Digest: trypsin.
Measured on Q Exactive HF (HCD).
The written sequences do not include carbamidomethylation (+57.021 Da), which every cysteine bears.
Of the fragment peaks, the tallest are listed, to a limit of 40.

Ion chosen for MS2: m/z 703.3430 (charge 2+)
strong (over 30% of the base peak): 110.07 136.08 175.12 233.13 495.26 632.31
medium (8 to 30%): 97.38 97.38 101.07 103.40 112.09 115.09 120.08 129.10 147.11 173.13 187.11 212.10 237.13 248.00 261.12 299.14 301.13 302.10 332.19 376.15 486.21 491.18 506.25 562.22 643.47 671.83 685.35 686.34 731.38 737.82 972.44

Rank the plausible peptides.
PYDDAIVHYGQK
How sure: 99%

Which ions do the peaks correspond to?
mz,ion
233.13,a(2)
136.08,Imm-Y
110.07,Imm-H
495.26,y(4)
632.31,y(5)
129.10,y(1)-H2O
261.12,b(2)
332.19,y(3)
302.10,internal DDA
147.11,y(1)
376.15,b(3)
237.13,internal VH
101.07,Imm-Q
731.38,y(6)
301.13,internal HY
562.22,b(5)
491.18,b(4)
486.21,internal HYGQ

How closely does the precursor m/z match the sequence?
Calculation gives m/z 703.3410, hence an error of +2.9 ppm.

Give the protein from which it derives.
Uncharacterized protein (CHLRE_13g564400v5, A8HRH3), residues 133 to 144.

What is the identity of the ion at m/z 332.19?
Peak m/z 332.19 -> y(3): the last 3 residues (GQK), charge 1+.